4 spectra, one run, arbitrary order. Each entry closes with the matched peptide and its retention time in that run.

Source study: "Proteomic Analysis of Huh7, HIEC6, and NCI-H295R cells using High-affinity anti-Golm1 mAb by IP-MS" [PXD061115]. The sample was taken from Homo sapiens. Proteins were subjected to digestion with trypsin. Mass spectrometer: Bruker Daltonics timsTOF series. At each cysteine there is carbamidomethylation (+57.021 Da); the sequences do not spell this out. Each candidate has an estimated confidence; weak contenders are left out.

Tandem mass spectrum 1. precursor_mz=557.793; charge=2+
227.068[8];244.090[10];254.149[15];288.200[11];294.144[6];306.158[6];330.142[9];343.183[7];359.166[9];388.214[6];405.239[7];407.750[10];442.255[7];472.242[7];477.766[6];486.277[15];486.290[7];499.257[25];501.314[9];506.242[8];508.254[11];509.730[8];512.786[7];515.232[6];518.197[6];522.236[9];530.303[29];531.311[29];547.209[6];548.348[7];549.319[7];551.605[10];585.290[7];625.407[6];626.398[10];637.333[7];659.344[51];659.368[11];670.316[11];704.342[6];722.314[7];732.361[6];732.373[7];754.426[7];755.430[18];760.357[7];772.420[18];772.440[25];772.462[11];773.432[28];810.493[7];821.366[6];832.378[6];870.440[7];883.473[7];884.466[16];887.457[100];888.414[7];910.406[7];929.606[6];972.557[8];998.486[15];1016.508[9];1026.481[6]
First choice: VQDLENQLR
ID confidence: high
Runners-up: none
What each peak is:
- y2, 288.20
- y4, 530.30
- y5, 659.34
- y6, 772.44
- y7, 887.46
- y8^2, 508.25
- b5, 585.29
- y6-H2O, 754.43
- y7-NH3, 870.44
- y8-NH3, 998.49
- y8-H2O^2, 499.26
Elution time: 16.5 minutes

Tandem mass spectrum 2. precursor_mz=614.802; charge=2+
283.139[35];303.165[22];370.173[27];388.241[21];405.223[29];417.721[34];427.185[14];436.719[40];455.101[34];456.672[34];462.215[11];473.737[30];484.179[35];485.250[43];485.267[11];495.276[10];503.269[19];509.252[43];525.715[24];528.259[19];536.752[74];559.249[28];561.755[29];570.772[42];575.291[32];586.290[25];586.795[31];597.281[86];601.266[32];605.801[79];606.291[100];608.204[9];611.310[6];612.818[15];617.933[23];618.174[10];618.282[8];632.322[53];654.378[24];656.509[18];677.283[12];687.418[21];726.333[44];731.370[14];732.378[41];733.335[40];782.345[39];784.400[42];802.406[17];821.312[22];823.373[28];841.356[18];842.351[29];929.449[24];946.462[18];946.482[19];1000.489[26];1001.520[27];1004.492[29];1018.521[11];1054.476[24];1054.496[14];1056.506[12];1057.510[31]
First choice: GPGAGSALDDGRR
ID confidence: high
Runners-up: none
What each peak is:
- y3, 388.24
- y4, 503.27
- y5, 618.28
- y6, 731.37
- y7, 802.41
- y9, 946.46
- y9^2, 473.74
- y10^2, 509.25
- y12^2, 586.29
- b4, 283.14
- b6, 427.19
- b8, 611.31
- b9, 726.33
- b10, 841.36
- b12, 1054.50
- y4-H2O, 485.25
- y5-NH3, 601.27
- y7-H2O, 784.40
- y8-NH3^2, 436.72
- y9-NH3, 929.45
- y10-NH3, 1000.49
- y11-H2O, 1056.51
- y11-NH3, 1057.51
- b10-H2O, 823.37
- prec-H2O^2, 605.80
- prec-NH3^2, 606.29
- y12^2+i, 586.80
Elution time: 8.3 minutes

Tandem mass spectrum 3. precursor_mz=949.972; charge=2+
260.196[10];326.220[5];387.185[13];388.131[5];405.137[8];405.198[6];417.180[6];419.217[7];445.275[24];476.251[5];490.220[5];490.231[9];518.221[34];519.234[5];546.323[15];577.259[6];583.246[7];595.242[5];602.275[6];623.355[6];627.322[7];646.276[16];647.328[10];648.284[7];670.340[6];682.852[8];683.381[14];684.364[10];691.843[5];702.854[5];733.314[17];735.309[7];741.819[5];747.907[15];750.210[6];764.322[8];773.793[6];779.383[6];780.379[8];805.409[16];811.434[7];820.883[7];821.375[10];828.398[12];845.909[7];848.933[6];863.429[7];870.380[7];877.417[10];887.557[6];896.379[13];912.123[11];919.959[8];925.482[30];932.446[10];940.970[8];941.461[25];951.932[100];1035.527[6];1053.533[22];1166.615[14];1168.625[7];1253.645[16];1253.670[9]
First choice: AMSDLQSLQNQHTNALK
ID confidence: high
Runners-up: none
What each peak is:
- y2, 260.20
- y4, 445.28
- y5, 546.32
- y6, 683.38
- y7, 811.43
- y8, 925.48
- y9, 1053.53
- y10, 1166.62
- y11, 1253.67
- y11^2, 627.32
- y13^2, 747.91
- y14^2, 805.41
- y15^2, 848.93
- b4, 405.14
- b5, 518.22
- b6, 646.28
- b7, 733.31
- y9-H2O, 1035.53
- y12-NH3^2, 682.85
- b8-H2O, 828.40
- a5, 490.23
- prec-H2O^2, 940.97
- prec-NH3^2, 941.46
Elution time: 18.0 minutes

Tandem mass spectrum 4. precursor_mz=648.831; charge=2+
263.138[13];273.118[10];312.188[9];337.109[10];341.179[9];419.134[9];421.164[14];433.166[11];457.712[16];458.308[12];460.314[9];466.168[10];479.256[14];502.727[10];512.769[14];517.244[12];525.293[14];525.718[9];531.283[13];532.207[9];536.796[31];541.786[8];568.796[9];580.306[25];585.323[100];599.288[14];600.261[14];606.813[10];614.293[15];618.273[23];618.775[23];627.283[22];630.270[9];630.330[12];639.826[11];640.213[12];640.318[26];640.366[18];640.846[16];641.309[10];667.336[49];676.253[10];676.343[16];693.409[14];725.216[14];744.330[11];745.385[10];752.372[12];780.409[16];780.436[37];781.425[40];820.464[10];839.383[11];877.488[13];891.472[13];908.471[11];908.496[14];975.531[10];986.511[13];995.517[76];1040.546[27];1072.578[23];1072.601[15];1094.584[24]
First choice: AMVSQISTQGFK
ID confidence: high
Runners-up: none
What each peak is:
- y4, 479.26
- y5, 580.31
- y6, 667.34
- y7, 780.44
- y8, 908.50
- y9, 995.52
- y10, 1094.58
- b5, 517.24
- b6, 630.33
- y8-NH3, 891.47
- prec-H2O^2, 639.83
- prec-NH3^2, 640.32
Another precursor seems to contribute: EQYGQYALAVR [z=2] - y4 458.31, y7 820.46, y8 877.49, y9 1040.55
Elution time: 19.4 minutes